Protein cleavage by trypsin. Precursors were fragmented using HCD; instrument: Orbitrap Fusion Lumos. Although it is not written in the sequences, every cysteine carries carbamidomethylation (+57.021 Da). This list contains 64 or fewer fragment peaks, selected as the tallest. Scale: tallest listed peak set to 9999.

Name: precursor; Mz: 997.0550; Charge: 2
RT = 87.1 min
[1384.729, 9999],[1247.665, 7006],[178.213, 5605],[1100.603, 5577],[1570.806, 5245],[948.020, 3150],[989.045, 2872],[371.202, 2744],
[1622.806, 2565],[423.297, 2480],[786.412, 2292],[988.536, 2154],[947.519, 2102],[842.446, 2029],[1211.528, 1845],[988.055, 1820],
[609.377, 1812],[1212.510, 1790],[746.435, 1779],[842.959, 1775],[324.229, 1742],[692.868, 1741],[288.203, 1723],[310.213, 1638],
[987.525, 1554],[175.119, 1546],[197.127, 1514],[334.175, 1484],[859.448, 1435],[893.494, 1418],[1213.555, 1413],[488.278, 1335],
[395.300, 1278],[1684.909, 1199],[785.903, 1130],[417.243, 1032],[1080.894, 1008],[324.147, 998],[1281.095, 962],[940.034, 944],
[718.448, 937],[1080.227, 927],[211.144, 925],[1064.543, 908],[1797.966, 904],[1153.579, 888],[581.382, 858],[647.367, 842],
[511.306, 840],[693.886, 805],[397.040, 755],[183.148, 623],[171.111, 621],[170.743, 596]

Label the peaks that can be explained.
  175.119 y1
  288.203 y2
  417.243 y3
  488.278 y4
  859.448 y6
  987.525 y7
  1100.603 y8
  1247.665 y9
  1384.729 y10
  692.868 y10²⁺
  1570.806 y11
  785.903 y11²⁺
  842.446 y12²⁺
  947.519 y14²⁺
  197.127 b2
  310.213 b3
  423.297 b4
  609.377 b5
  746.435 b6
  893.494 b7
  395.300 a4
  581.382 a5
  988.055 prec-H2O²⁺
  988.536 prec-NH3²⁺
  183.148 internal PI-CO
  211.144 internal PI
  324.147 internal WH
  324.229 internal PIL
  371.202 internal QK[+114.0429]
  647.367 internal PILWH
  948.020 y14²⁺+i
  989.045 prec-NH3²⁺+i

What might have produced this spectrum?
VPILWHFLQK[+114.0429]EAELR
How sure: 99%

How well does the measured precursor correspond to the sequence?
+0.5 ppm, based on a calculated m/z of 997.0545.

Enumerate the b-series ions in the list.
b2, b3, b4, b5, b6 and b7.

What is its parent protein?
E3 ubiquitin-protein ligase RNF213 (RNF213, Q63HN8), residues 4765 to 4779.

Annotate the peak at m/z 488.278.
m/z 488.278: y4, the last 4 residues (AELR), charge 1+.